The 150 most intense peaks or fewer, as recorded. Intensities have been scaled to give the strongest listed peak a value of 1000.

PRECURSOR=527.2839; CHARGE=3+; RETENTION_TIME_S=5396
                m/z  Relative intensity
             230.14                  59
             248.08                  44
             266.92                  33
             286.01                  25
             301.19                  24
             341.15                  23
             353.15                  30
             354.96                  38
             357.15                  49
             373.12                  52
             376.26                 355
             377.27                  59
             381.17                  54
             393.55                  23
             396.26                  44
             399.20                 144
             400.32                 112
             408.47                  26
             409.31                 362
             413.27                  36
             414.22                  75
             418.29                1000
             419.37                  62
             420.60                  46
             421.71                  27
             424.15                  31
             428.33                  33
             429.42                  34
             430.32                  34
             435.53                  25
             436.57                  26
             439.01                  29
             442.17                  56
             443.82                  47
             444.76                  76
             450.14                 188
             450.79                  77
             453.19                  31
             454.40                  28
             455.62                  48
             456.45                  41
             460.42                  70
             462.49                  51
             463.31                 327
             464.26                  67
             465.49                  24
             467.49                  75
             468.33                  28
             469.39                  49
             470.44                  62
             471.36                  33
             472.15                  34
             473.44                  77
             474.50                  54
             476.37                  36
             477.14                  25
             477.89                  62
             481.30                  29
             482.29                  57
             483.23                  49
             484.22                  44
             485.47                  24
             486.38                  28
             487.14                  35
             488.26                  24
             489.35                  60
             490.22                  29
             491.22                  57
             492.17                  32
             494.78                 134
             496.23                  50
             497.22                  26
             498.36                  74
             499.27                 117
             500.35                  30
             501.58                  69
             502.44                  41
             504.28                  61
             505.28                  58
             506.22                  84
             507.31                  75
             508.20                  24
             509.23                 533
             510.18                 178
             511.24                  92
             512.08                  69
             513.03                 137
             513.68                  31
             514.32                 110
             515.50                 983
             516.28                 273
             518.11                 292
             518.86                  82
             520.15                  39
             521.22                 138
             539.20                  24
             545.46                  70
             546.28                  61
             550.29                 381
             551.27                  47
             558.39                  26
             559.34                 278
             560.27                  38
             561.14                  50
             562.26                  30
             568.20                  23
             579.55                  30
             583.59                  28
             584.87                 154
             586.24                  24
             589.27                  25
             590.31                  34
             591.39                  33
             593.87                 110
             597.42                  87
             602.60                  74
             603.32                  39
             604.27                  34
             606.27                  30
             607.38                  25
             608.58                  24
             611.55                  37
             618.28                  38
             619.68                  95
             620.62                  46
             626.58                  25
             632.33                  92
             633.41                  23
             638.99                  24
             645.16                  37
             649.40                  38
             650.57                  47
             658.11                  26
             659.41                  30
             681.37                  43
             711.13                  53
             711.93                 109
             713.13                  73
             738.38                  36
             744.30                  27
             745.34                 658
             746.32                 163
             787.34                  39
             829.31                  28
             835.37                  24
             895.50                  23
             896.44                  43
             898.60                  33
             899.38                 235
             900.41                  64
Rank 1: (+229.16)-EGSELPGMSSK(+229.16)
Match probability: 0.99
PTMs: a TMT 6/10/11-plex tag on the N-terminus and a TMT 6/10/11-plex tag on K11
Calculated mass: 1578.8329 Da
Mass error: -1.9 ppm
Share of listed intensity explained: 44%
Bonds covered: 7 of 10
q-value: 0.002
Source protein: Interphotoreceptor matrix proteoglycan 1 (Impg1, Q8R1W8)
Protein positions: 425-435
Protein's organism: Mus musculus
Neutral mass: 1578.830 Da
Stretches of unproven order: E1-E4
Ions assigned: y6++ at 418.29, b8++ at 515.50, b5 at 745.34, y3 at 550.29, y6-H2O++ at 409.31, y1 at 376.26, y2 at 463.31, b9++ at 559.34, b7 at 899.38, b7++ at 450.14, b5 M+1 at 746.32, prec-H2O+++ at 521.22, b10-H2O++ at 593.87, b4 at 632.33, y2 M+1 at 464.26, b7 M+1 at 900.41, y1 M+1 at 377.27, y3 M+1 at 551.27, y4 at 681.37, y5 at 738.38, y6 at 835.37, b4 M+1 at 633.41

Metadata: In terms of species, the sample is from Mus musculus. The peptides come from proteins digested with trypsin. Spectra were recorded on Orbitrap Fusion Lumos using CID fragmentation. MS2 resolution: low (0.5 m/z tolerance).